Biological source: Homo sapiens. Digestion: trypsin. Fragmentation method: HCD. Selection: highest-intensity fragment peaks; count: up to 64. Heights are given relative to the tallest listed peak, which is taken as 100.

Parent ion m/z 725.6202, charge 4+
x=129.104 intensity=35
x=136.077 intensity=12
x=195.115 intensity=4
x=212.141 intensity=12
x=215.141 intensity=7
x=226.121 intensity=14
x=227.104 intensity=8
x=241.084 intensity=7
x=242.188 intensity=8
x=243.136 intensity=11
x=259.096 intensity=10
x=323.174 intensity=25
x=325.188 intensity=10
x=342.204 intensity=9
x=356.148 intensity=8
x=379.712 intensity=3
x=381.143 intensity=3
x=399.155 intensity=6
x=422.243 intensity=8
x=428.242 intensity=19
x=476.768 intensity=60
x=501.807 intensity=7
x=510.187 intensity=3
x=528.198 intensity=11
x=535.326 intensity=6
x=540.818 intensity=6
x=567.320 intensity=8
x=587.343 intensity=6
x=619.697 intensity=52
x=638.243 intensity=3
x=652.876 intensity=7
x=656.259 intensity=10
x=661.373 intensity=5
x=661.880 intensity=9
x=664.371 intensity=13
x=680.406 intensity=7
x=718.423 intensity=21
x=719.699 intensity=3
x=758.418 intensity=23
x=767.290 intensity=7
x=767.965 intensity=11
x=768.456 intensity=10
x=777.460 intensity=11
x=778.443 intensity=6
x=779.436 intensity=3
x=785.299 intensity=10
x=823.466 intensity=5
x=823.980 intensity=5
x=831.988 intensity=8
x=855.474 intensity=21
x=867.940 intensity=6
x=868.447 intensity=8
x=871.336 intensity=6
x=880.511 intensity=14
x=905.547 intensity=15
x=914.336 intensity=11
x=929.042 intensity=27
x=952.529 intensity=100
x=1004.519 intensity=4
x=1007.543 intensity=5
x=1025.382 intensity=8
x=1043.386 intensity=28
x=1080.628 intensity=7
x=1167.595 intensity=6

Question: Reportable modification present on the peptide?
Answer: Nope.

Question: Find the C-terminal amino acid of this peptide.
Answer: Arginine (R).

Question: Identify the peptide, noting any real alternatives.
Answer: DGPEEGAEEEPPQVLEIKPPPSAVTQR
Match probability: 0.99

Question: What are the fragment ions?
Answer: PP internal = 195.115, LE-CO internal = 215.141, PQ internal = 226.121, PE internal = 227.104, EE-H2O internal = 241.084, IK internal = 242.188, LE internal = 243.136, EE internal = 259.096, PPQ internal = 323.174, PQV internal = 325.188, VLE internal = 342.204, PEE internal = 356.148, y7++ = 379.712, b4-H2O = 381.143, b4 = 399.155, PPQV internal = 422.243, y8++ = 428.242, y9++ = 476.768, b5-H2O = 510.187, b5 = 528.198, PPQVL internal = 535.326, y10++ = 540.818, PQVLE internal = 567.320, y16+++ = 587.343, y17+++ = 619.697, b7-H2O = 638.243, y12-H2O++ = 652.876, b7 = 656.259, y6 = 661.373, y12++ = 661.880, PPQVLE internal = 664.371, PQVLEI internal = 680.406, y13++ = 718.423, y7 = 758.418, b8-H2O = 767.290, y14++ = 767.965, b8 = 785.299, y15-NH3++ = 823.466, y15++ = 831.988, y8 = 855.474, y16++ = 880.511, b9 = 914.336, y17++ = 929.042, y9 = 952.529, b10-H2O = 1025.382, b10 = 1043.386, y10 = 1080.628

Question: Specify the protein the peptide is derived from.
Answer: Helicase SRCAP (SRCAP, Q6ZRS2), residues 363 to 389.

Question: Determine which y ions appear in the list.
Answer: y6, y7, y8, y9, y10, y12, y13, y14, y15, y16 and y17.